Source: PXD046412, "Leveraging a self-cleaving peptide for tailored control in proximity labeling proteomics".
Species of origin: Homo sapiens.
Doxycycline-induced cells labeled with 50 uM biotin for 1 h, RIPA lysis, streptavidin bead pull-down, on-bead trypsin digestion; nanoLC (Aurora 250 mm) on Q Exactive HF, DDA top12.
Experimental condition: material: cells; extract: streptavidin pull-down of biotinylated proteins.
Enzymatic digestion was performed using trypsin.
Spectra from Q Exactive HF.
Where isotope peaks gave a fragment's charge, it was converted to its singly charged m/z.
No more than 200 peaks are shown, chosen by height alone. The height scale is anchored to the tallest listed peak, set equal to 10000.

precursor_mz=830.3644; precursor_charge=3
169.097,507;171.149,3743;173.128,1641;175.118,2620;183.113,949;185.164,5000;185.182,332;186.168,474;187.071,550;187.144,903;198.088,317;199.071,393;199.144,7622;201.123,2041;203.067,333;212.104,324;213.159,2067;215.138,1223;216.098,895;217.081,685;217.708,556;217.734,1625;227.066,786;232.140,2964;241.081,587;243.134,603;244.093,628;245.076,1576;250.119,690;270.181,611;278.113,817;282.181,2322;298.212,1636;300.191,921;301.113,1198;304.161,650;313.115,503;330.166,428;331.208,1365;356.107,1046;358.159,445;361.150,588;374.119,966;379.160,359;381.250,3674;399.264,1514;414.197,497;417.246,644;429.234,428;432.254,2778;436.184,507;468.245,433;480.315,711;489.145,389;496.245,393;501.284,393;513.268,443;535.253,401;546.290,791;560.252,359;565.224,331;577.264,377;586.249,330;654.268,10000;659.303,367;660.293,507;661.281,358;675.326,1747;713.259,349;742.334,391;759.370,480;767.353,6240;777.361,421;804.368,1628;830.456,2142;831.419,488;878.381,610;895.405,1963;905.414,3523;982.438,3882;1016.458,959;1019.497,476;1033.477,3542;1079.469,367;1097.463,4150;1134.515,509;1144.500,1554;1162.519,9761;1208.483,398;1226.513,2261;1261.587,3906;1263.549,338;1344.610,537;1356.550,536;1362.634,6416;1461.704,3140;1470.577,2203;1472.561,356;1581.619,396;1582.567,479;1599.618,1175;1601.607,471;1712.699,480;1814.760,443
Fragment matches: 654.268 is y5, 767.353 is y6, 185.164 is a2, 1097.463 is y9, 982.438 is y8, 232.140 is y2, 432.254 is y4, 175.118 is y1, 1226.513 is y10, 1470.577 is y12, 213.159 is b2, 895.405 is y7, 331.208 is y3, 301.113 is int GEN, 1599.618 is y13, 356.107 is int EDE-H2O, 374.119 is int EDE, 270.181 is b3, 878.381 is y7-NH3, 361.150 is int NYT-H2O, 1134.515 is b10, 414.197 is int LGEN, 1712.699 is y14, 759.370 is b7-H2O, 1582.567 is y13-NH3, 1019.497 is b9, 186.168 is a2 M+1, 358.159 is int LED, 513.268 is b5, 1208.483 is y10-H2O, 1581.619 is y13-H2O, 496.245 is b5-NH3, 489.145 is int DEED, 659.303 is b6-NH3, 1079.469 is y9-H2O, 379.160 is int NYT, 1263.549 is b11
Likeliest peptide: VLGENYTLEDEEDSQIC[Cysteinyl]TVGR
Match confidence: probable, 90%
Other candidates: none
Modified residues: cysteinylation on C17 | Molecular formula: C101H161N27O42S2 | Monoisotopic mass: 2488.0734 Da | Backbone bonds with an ion: 17 of 20 | Protein: 116 kDa U5 small nuclear ribonucleoprotein component (EFTUD2, Q15029) | Protein positions: 509-529 | Taxon: Homo sapiens | Neutral mass: 2488.071 Da | Residues the ladder does not order: V1-L2, E4-N5, Y6-T7